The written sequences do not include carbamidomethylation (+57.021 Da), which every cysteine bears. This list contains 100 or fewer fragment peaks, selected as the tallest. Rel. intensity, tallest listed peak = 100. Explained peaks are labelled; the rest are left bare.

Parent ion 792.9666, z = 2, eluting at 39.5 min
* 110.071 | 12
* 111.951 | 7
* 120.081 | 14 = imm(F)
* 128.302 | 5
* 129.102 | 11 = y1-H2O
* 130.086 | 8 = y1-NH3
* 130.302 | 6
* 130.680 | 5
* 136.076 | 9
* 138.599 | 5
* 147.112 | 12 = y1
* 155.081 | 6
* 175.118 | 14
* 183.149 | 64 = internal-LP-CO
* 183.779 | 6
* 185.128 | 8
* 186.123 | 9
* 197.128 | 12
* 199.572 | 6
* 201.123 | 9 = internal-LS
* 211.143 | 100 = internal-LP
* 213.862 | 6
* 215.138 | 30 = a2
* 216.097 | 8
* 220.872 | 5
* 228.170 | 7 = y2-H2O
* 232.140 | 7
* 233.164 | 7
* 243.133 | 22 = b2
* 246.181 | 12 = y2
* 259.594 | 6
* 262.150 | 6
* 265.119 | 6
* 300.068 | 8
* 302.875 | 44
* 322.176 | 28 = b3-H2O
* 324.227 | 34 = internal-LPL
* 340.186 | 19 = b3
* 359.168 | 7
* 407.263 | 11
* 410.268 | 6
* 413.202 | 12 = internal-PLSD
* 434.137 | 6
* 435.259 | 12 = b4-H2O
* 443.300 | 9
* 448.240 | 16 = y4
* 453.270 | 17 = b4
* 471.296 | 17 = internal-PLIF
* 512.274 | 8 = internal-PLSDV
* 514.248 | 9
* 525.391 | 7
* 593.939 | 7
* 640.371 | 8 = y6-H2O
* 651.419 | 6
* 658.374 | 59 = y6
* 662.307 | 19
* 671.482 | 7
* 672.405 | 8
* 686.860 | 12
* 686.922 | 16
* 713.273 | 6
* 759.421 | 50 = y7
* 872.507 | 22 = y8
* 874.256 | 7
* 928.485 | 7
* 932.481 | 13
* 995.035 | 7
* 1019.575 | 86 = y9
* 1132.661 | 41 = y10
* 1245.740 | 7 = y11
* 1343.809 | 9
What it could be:
1) ELPLIFITPLSDVK | 99%
Molecular formula: C76H125N15O21
Precursor mass error: +0.8 ppm
Share of listed intensity explained: 65%
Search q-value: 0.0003
Order taken from the database: E1-L2, P9-L10, S11-D12

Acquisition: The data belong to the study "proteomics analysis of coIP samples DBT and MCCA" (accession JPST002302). Sample origin: Mus musculus. Experimental condition: genotype: wild type; treatment: anti-MCCA antibody pull-down. Proteins were digested with trypsin. Instrument: Q Exactive; fragmentation: HCD.